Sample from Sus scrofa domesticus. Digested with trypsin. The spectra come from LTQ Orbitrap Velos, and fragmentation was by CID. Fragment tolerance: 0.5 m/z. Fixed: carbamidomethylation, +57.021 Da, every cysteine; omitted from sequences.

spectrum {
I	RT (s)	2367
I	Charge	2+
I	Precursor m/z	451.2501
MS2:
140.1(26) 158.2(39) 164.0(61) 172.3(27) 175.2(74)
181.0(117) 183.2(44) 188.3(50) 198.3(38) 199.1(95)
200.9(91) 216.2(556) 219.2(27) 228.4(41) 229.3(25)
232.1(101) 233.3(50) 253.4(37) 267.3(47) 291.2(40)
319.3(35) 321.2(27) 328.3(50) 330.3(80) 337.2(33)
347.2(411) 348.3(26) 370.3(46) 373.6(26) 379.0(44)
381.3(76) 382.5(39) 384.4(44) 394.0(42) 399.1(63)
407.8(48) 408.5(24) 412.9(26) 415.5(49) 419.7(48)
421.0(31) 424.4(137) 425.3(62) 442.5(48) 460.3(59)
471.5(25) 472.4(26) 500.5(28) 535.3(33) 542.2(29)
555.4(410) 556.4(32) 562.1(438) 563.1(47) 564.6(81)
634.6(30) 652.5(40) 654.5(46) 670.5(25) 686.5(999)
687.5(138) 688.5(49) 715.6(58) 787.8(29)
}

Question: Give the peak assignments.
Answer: 175.2 (y(1)+), 232.1 (y(2)+), 555.4 (y(5)+), 686.5 (y(6)+), 216.2 (b(2)+), 347.2 (b(3)+), 460.3 (b(4)+), 670.5 (b(6)+), 158.2 (y(1)-NH3+), 328.3 (y(3)-NH3+), 199.1 (b(2)-NH3+), 330.3 (b(3)-NH3+), 652.5 (b(6)-H2O+), 319.3 (a(3)+), 556.4 (y(5)+ iso1), 687.5 (y(6)+ iso1)

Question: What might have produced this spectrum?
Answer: SQMLPLGR (0.99)

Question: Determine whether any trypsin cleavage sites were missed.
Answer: No site was missed.